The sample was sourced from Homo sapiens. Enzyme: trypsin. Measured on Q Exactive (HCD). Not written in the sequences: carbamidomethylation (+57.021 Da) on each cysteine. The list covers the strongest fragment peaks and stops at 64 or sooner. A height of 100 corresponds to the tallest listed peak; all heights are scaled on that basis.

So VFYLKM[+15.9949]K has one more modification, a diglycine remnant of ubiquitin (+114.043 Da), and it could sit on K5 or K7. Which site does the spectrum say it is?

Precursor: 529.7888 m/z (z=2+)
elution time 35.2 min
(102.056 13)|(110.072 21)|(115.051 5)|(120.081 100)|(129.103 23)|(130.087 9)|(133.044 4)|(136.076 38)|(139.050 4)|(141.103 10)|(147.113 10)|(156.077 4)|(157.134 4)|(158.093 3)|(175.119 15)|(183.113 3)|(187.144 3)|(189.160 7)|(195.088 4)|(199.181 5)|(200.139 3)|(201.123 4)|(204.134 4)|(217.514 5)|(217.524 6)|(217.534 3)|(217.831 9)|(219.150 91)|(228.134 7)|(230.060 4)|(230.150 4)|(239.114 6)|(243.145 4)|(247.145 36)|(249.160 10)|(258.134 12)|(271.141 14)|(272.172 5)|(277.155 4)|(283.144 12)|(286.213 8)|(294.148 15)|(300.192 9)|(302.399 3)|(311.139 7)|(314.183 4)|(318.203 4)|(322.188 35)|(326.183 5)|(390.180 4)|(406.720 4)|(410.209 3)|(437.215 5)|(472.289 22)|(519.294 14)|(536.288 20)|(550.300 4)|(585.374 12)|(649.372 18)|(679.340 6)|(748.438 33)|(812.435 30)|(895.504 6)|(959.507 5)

y1 at 147.113 and y2 at 294.148: consistent with K5, not with K7. Site = K5; peptide = VFYLK[+114.0429]M[+15.9949]K.

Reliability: very high, 99%
Assignments: 120.081: immonium F; 129.103: y1-H2O; 130.087: y1-NH3; 136.076: immonium Y; 147.113: y1; 219.150: a2; 230.150: y2-CH4SO; 247.145: b2; 249.160: internal-YL-CO; 277.155: internal-YL; 283.144: internal-FY-CO; 294.148: y2; 311.139: internal-FY; 390.180: internal-K[+114.0429]M[+15.9949]; 406.720: y5++; 410.209: b3; 472.289: y3-CH4SO; 519.294: internal-YLK[+114.0429]; 536.288: y3; 585.374: y4-CH4SO; 649.372: y4; 748.438: y5-CH4SO; 812.435: y5; 895.504: y6-CH4SO; 959.507: y6